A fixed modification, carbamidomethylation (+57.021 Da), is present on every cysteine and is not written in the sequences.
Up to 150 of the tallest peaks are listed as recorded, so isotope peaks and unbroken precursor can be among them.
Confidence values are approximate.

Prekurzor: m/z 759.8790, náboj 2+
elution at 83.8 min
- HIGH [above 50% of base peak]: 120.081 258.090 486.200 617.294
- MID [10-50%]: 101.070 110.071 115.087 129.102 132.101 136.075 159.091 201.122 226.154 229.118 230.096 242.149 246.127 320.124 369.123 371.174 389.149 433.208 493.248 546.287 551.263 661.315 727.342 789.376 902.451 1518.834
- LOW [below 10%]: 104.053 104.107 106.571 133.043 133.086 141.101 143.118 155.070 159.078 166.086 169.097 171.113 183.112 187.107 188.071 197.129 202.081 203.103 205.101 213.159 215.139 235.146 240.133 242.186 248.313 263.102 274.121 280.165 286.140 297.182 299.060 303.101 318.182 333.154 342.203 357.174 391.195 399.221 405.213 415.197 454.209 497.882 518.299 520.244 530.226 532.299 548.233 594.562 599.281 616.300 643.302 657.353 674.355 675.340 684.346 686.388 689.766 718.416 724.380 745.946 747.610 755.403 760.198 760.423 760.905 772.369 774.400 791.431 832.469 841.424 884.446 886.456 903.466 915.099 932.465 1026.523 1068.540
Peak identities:
  132.101 y1
  520.244 y4
  617.294 y5
  229.118 b2
  433.208 b4
  546.287 b5
  661.315 b6
  774.400 b7
  902.451 b8
  342.203 y3-H2O
  599.281 y5-H2O
  727.342 y6-H2O
  1068.540 y9-H2O
  415.197 b4-H2O
  643.302 b6-H2O
  884.446 b8-H2O
  201.122 a2
  405.213 a4
  518.299 a5
  286.140 GLD internal
  318.182 FGL internal
  320.124 DFG internal
  357.174 DLQ internal
  371.174 PCI internal
  389.149 CID internal
  399.221 GLDL internal
  486.200 PCID internal
  101.070 imm(Q)
  120.081 imm(F)
  133.043 imm(C(cam))
Assignment: IDFGLDLQPCIDL
Confidence: very likely
Competing matches: LDFGLDLQPCIDL [long shot]
The I/L forms fit the peaks equally well.
Mods: only the fixed ones; Formula: C68H107N15O22S; Calculated mass: 1517.7436 Da; Precursor mass error: -0.1 ppm; Share of listed intensity explained: 49%; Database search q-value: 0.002; Residues the ladder does not order: I1-D2, F3-G4, C10-D12

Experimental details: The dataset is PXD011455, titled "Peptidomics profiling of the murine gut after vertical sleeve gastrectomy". Sample organism: Mus musculus. Tissue homogenised in 6M guanidine HCl, proteins precipitated with 80% acetonitrile, HLB micro-elution SPE, reduction and alkylation; nano and normal flow LC-MS/MS on Ultimate 3000 with Q Exactive Plus, data-dependent acquisition, intact peptide search. Recorded for this sample: extract: 80% acetonitrile supernatant, HLB solid phase extraction, reduced and alkylated peptides. Prep note: protease digestion skipped.